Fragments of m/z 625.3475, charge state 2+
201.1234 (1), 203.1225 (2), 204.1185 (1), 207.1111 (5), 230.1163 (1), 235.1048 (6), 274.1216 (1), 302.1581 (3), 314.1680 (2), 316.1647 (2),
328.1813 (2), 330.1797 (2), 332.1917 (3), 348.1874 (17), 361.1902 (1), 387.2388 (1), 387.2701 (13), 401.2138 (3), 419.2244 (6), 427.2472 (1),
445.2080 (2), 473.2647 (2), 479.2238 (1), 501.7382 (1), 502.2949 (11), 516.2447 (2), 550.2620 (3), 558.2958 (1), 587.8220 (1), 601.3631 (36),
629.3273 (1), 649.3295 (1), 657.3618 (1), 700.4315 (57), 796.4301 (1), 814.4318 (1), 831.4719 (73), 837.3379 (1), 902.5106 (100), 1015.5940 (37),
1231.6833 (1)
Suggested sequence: SFLAMVVDIVR
Reliability: 99%
Modifications: none
Elemental formula: C57H96N14O15S
Theoretical neutral mass: 1248.6900 Da
Precursor error: -7.7 ppm
Explained intensity: 93%
Bond coverage: 7 of 10
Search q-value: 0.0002
Organism: Mus musculus
Peak assignments: 207.1111: a2+, 235.1048: b2+, 314.1680: int. VVD, 316.1647: int. LAM, 330.1797: b3-H2O+, 332.1917: int. FLA, 348.1874: b3+, 387.2701: y3+, 401.2138: b4-H2O+, 419.2244: b4+, 445.2080: int. MVVD, 502.2949: y4+, 550.2620: b5+, 601.3631: y5+, 649.3295: b6+, 700.4315: y6+, 814.4318: y7-NH3+, 831.4719: y7+, 902.5106: y8+, 1015.5940: y9+

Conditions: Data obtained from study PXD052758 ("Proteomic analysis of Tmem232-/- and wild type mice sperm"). Species of origin: Mus musculus. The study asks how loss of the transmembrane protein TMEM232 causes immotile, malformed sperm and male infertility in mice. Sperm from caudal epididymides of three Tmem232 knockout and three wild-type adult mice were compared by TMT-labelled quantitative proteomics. Sample conditions: material: sperm from caudal epididymis; time: 8 weeks old; multiplexed genotypes: Tmem232 knockout and wild type. The digest was prepared with trypsin. The instrument used was timsTOF Pro. Note that fragments of known charge are reported as if singly charged.